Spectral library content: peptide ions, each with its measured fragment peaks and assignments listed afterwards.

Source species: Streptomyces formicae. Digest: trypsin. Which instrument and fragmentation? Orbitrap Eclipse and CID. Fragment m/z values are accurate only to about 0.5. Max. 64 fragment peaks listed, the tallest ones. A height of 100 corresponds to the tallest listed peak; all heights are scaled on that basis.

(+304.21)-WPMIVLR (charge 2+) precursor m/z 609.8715
175.1 [3] y1
230.1 [3]
267.0 [3]
271.1 [4] y2-NH3
355.1 [10]
360.1 [2]
367.7 [5]
370.2 [3] y3-NH3
416.6 [9]
420.2 [2]
451.3 [6]
463.3 [15] a1
466.2 [3]
488.8 [3]
489.2 [3]
490.3 [2]
491.3 [46] b1
536.2 [3]
544.4 [3]
545.3 [3]
553.3 [5]
560.4 [3] a2
560.7 [3]
561.1 [4]
563.1 [4]
566.3 [5]
573.4 [3]
574.2 [4]
574.7 [5]
583.7 [3]
585.3 [9]
587.1 [3]
587.8 [3]
588.8 [6]
592.3 [9]
595.8 [5]
597.7 [5]
600.9 [21] parent-H2O++
601.4 [7]
711.4 [2] y6-NH3
719.4 [13] b3
728.5 [64] y6
729.3 [3]
729.6 [3]
734.4 [3]
802.6 [4]
832.4 [21] b4
905.4 [3]
914.5 [7]
931.5 [22] b5
987.5 [3]
989.6 [13]
1020.5 [5]
1044.7 [25] b6
1057.6 [9]
1058.6 [25]
1059.6 [43]
1060.6 [100]
1061.3 [4]
1061.6 [36]
1062.6 [18]
1063.6 [33]
1064.6 [21]
1088.6 [8]
P(correct): 0.99

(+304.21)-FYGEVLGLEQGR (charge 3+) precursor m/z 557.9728
175.1 [1]
232.1 [9] y2
301.6 [2]
330.2 [3] y6++
360.1 [14] y3
361.0 [2] y3 M+1
378.2 [1]
386.7 [16] y7++
387.2 [4]
401.1 [4]
401.7 [3]
436.2 [7] y8++
436.8 [4]
437.2 [1]
450.2 [5]
450.7 [52] b5++
451.2 [18]
472.2 [1]
489.3 [36] y4
490.1 [4] y4 M+1
492.2 [3]
498.2 [2]
500.6 [1]
506.8 [2]
507.3 [83] b6++
507.8 [23]
508.6 [1]
509.3 [2]
524.4 [1]
535.7 [60] b7++
536.3 [19]
539.8 [2]
540.3 [3]
541.2 [2]
548.8 [2]
549.2 [4]
552.2 [3]
592.3 [38] b8++
592.8 [15]
602.3 [21] y5
603.5 [1] y5 M+1
641.3 [3] y6-H2O
642.3 [3]
656.8 [16] b9++
657.3 [11]
659.3 [100] y6
660.4 [22] y6 M+1
672.3 [1]
720.8 [4] b10++
721.4 [3]
749.4 [4] b11++
749.9 [2]
772.4 [14] y7
773.1 [2]
773.5 [3]
801.4 [18] b4
802.4 [6] b4 M+1
871.6 [2]
900.5 [37] b5
901.5 [13] b5 M+1
1013.5 [2] b6
1013.8 [1]
1070.6 [6] b7
1071.6 [2] b7 M+1
P(correct): 0.99

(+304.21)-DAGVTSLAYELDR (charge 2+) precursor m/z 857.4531
403.3 [18] y3
420.2 [38] b1
451.3 [17]
463.2 [8] a2
491.3 [12] b2
548.3 [13] b3
619.4 [9] a4
647.3 [33] b4
695.3 [11] y5
727.3 [11]
736.5 [19]
737.3 [8]
748.4 [17] b5
762.9 [12]
766.3 [11] y6
796.8 [12]
798.7 [9]
804.9 [16]
812.6 [15]
813.4 [9]
814.3 [10]
817.4 [17] b6-H2O
821.4 [10]
822.0 [12]
822.3 [23]
822.7 [36]
826.5 [16]
828.1 [9]
830.8 [11]
831.3 [15]
834.1 [11]
835.4 [29] b6
836.4 [15] b6 M+1
839.5 [60]
840.3 [11]
842.3 [10]
848.4 [41] parent-H2O++
930.5 [16] b7-H2O
948.5 [17] b7
959.4 [11]
966.5 [11] y8
1019.4 [27] b8
1067.6 [31] y9
1149.1 [11]
1182.6 [13] b9
1205.9 [11]
1206.9 [8]
1223.6 [37] y11
1294.6 [100] y12
1295.6 [19] y12 M+1
1311.7 [28] b10
1409.8 [11]
1484.6 [11]
1539.7 [92] b12
1540.8 [8] b12 M+1
1552.7 [38]
1553.7 [75]
1554.7 [19]
1555.0 [9]
1555.7 [42]
1556.7 [73]
1557.7 [41]
1558.7 [49]
1559.7 [39]
P(correct): 0.99

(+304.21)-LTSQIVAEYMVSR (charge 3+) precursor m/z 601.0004
262.1 [41] y2
332.2 [15]
361.2 [25] y3
424.2 [78]
424.8 [46]
437.2 [22]
437.8 [18]
472.7 [19]
473.2 [28]
473.8 [86] b6++
474.3 [52]
474.8 [16]
492.2 [27] y4
509.3 [71] b7++
509.9 [29]
514.2 [15]
537.2 [24]
537.8 [25]
544.4 [15]
552.7 [20]
561.3 [37]
563.5 [17]
565.9 [38]
566.3 [38]
572.3 [59]
573.3 [48]
573.8 [32] b8++
574.3 [45]
574.8 [21]
575.2 [16]
583.4 [35]
589.4 [48]
592.4 [52]
615.3 [24]
615.8 [17]
655.3 [81] y5
655.9 [50] b9++
656.5 [38]
694.4 [15]
720.9 [34] b10++
721.4 [48]
722.0 [18]
728.5 [18]
734.4 [38] b4
735.4 [21] b4 M+1
741.9 [17]
742.5 [17]
770.4 [29]
770.9 [100] b11++
771.4 [29]
774.4 [20]
775.5 [57]
784.4 [35] y6
785.4 [26]
813.9 [17] b12++
814.4 [55]
815.0 [16]
819.4 [22]
847.5 [24] b5
855.4 [61] y7
856.4 [56]
864.5 [30]
954.6 [23] y8
977.5 [49]
P(correct): 0.99

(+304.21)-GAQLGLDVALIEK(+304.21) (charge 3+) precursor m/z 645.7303
347.3 [1]
388.3 [2]
416.3 [1]
450.2 [2]
451.3 [42] y1
452.3 [5] y1 M+1
480.2 [3]
480.7 [1]
488.3 [2]
489.1 [3]
523.3 [9]
523.8 [12]
529.8 [13] b8++
530.4 [4]
562.3 [5] y2-H2O
563.5 [1] y2-H2O M+1
564.8 [2]
565.3 [60] b9++
565.9 [18]
572.2 [1]
579.4 [4]
579.8 [9]
580.4 [100] y2
580.9 [2]
581.4 [11]
588.8 [1]
589.3 [2]
596.4 [2]
610.4 [1]
619.3 [1]
621.5 [3]
621.9 [71] b10++
622.4 [23]
623.2 [1]
627.9 [2]
633.8 [1]
636.4 [2]
636.9 [3]
675.5 [3] y3-H2O
677.9 [3]
678.4 [95] b11++
679.0 [42]
693.4 [22] y3
693.9 [1]
694.4 [5]
742.3 [1]
742.9 [24] b12++ or y11-H2O++
743.4 [16]
760.4 [1]
788.5 [1]
806.5 [6] y4
807.6 [2] y4 M+1
844.5 [1] b6
877.5 [2] y5
959.4 [1]
975.6 [1]
1046.6 [2]
1058.6 [2] b8
1129.7 [3] b9
P(correct): 0.99

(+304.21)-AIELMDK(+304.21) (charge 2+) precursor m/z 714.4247
376.2 [22] b1
451.3 [100] y1
452.2 [24] y1 M+1
475.3 [36]
476.3 [12]
487.2 [11]
489.3 [31] b2
517.3 [14]
564.4 [26]
565.4 [12]
566.3 [23] y2
618.3 [32] b3
622.5 [21]
623.3 [9]
630.5 [10]
634.4 [8]
635.4 [13]
679.5 [51]
682.5 [14]
688.0 [31]
693.2 [11]
696.4 [18]
696.9 [13]
697.4 [24] y3
702.8 [11]
705.4 [31] parent-H2O++
731.4 [24] b4
737.4 [24]
737.8 [24]
788.8 [11]
789.3 [39]
789.9 [15]
810.5 [27] y4
827.9 [18]
828.3 [8]
833.8 [15]
845.9 [26]
846.4 [10]
862.5 [20] b5
874.5 [9]
909.4 [18]
936.5 [10]
939.4 [35] y5
950.8 [18]
951.2 [9]
977.5 [79] b6
978.5 [12] b6 M+1
983.2 [11]
993.0 [18]
993.5 [20]
993.9 [9]
1052.6 [36] y6
1107.6 [10]
1108.6 [16]
1123.5 [14]
1198.6 [18]
1266.7 [17]
1267.7 [57]
1268.7 [28]
1269.7 [16]
1270.7 [61]
1271.7 [47]
1272.7 [56]
1273.7 [36]
P(correct): 0.99